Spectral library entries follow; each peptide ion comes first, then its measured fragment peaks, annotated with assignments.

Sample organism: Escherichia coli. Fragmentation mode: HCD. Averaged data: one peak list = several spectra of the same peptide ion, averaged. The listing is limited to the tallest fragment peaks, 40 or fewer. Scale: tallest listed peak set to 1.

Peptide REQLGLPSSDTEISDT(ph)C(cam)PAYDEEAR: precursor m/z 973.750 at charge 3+
-----
246.156 / 0.12 y2
299.172 / 0.14 internal QLG
333.192 / 0.20
387.151 / 0.08 internal PSSD
475.714 / 0.13 y8++
498.065 / 0.10
498.132 / 0.25
498.297 / 0.15
504.242 / 0.14 y4
527.294 / 0.08 b4
599.232 / 0.08
617.241 / 0.11 internal PSSDTE
619.267 / 0.27 y5
641.325 / 0.13
669.405 / 0.16 a6
697.400 / 1.00 b6
782.330 / 0.19 y6
784.416 / 0.15
784.752 / 0.24
812.414 / 0.20
817.078 / 0.13
853.368 / 0.11 y7
893.452 / 0.11
925.452 / 0.30
950.421 / 0.86 y8
956.490 / 0.49
965.440 / 0.11
1000.604 / 0.11
1083.541 / 0.14 b10
1110.450 / 0.17 y9
1122.651 / 0.10
1140.589 / 0.10
1193.489 / 0.19 y10-H3PO4
1308.514 / 0.15 y11-H3PO4
1313.634 / 0.49 b12
1330.661 / 0.09
1395.547 / 0.35 y12-H3PO4
1426.718 / 0.26 b13
1493.520 / 0.16 y12
1992.592 / 0.34
-----
Assignment confidence: very high, 98%

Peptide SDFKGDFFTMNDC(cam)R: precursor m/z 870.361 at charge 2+
-----
120.081 / 0.46 immonium F
129.102 / 1.00
171.113 / 0.09
175.119 / 0.10 y1
203.066 / 0.07 b2
231.149 / 0.07
270.181 / 0.17
272.171 / 0.22
276.171 / 0.29 internal FK
335.150 / 0.91 y2
350.134 / 0.06 b3
564.219 / 0.10 y4
650.279 / 0.10 b6
695.260 / 0.11 y5
695.798 / 0.09 y11++
696.290 / 0.07 y11++ iso1
769.333 / 0.13 y12++
796.305 / 0.22 y6
943.375 / 0.25 y7
1090.445 / 0.27 y8
1205.482 / 0.12 y9
1206.460 / 0.07
1260.648 / 0.14
1262.493 / 0.76 y10
-----
Assignment confidence: very high, 99%

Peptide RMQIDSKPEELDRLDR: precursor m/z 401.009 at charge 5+
-----
141.102 / 0.02
147.113 / 0.09
153.103 / 0.02
157.109 / 0.06 y1-H2O
157.134 / 0.04
158.093 / 0.04 y1-NH3
173.128 / 0.02
175.119 / 0.55 y1
197.129 / 0.14
199.108 / 0.05 internal PE-CO
200.151 / 0.11
201.124 / 0.05
212.103 / 0.12
216.135 / 0.08 internal SK
227.103 / 0.06 internal PE
229.100 / 0.04
242.639 / 0.04
260.154 / 0.12 a2
280.170 / 0.05 y4++
288.149 / 0.33 b2
305.176 / 0.11
317.184 / 0.07
356.146 / 0.04 internal PEE
361.538 / 0.03
381.532 / 0.04 y9+++
388.213 / 0.10 a3
394.225 / 0.07 y6++
395.173 / 0.06
416.208 / 0.38 b3
421.723 / 0.18
430.728 / 0.13
458.747 / 0.08 y7++
523.268 / 0.06 y8++
562.790 / 0.04 y9-H2O++
563.285 / 0.04 y9-NH3++
571.795 / 1.00 y9++
584.256 / 0.02 internal PEELD
679.357 / 0.05 y11++
736.875 / 0.03 y12++
968.472 / 0.11
-----
Assignment confidence: very high, 99%

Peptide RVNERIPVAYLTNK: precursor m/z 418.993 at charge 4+
-----
120.082 / 0.23 b2-NH3++
129.103 / 0.52 y1-H2O
130.087 / 0.12 y1-NH3
136.077 / 1.00 immonium Y
147.114 / 0.22 y1
157.135 / 0.21
175.120 / 0.19
185.130 / 0.12
185.166 / 0.14
201.125 / 0.11
207.114 / 0.09
221.130 / 0.58
244.167 / 0.09
249.126 / 0.10
249.160 / 0.10
261.157 / 0.21 y2
312.717 / 0.10
314.653 / 0.10
328.188 / 0.48 b5++
362.206 / 0.46 y3
370.732 / 0.18
384.730 / 0.69 b6++
412.719 / 0.10
433.258 / 0.10 b7++
468.793 / 0.73
475.291 / 0.37 y4
482.791 / 0.61 b8++
487.255 / 0.24
504.312 / 0.57
518.311 / 0.81 b9++
521.220 / 0.24
577.762 / 0.09
585.844 / 0.25
599.842 / 0.25 b10++
638.353 / 0.20 y5
658.354 / 0.11
711.345 / 0.18
722.352 / 0.13
723.349 / 0.21
824.432 / 0.17
-----
Assignment confidence: very high, 99%

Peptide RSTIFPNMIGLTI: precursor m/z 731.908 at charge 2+
-----
102.056 / 0.19
104.053 / 0.36 immonium M
110.072 / 0.17
116.071 / 0.26
120.081 / 0.44 immonium F
130.065 / 0.18
136.076 / 0.16
155.082 / 0.23
159.092 / 0.18
169.134 / 0.43
175.120 / 0.19
183.150 / 0.18
187.145 / 0.26
211.144 / 0.18
212.104 / 0.19
217.135 / 1.00
226.119 / 0.17
227.103 / 0.22
229.155 / 0.80
230.114 / 0.20
233.149 / 0.63 y2
244.130 / 0.26
246.132 / 0.22
272.161 / 0.34 internal GLT
305.096 / 0.15
372.224 / 0.20
385.244 / 0.15 y4-H2O
474.245 / 0.16 b8++
572.134 / 0.48
605.344 / 0.38 b5
681.331 / 0.27
796.361 / 0.39
816.438 / 0.38 b7
909.445 / 0.29
947.480 / 0.46 b8
1032.564 / 0.22 a9
1060.565 / 0.22 b9
1117.587 / 0.53 b10
1202.668 / 0.21 a11
1230.677 / 0.20 b11
-----
Assignment confidence: very high, 99%